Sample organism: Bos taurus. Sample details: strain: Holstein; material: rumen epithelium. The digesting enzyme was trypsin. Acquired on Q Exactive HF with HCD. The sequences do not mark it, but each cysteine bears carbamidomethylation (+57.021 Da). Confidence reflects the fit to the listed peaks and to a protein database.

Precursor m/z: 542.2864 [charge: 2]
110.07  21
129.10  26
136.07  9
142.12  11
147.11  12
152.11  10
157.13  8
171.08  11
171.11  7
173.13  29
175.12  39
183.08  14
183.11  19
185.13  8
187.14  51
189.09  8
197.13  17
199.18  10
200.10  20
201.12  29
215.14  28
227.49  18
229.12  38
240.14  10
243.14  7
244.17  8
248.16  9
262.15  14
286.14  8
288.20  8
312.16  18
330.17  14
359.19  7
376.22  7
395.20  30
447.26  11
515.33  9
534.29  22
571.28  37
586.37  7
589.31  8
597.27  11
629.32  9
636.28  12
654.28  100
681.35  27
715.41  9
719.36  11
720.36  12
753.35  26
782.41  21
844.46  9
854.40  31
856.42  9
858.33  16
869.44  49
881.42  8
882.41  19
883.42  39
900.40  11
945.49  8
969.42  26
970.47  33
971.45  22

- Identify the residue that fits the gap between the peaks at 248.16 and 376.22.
  The gap is 128.06, which matches glutamine (Q), residue mass 128.06.

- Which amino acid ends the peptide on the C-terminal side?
  Residue: lysine (K).

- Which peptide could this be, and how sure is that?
  LTSTFSAQTK
Estimated probability: 99%

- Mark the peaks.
  y1 147.11, y2 248.16, y3 376.22, y4 447.26, y5 534.29, y6 681.35, y7 782.41, y8 869.44, b2 215.14, y1-18 129.10, y3-17 359.19, b2-18 197.13, a2 187.14

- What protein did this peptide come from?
  Diaphanous related formin 1 (DIAPH1, A0ABI0NVG4), residues 792 to 801.

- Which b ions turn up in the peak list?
  b2.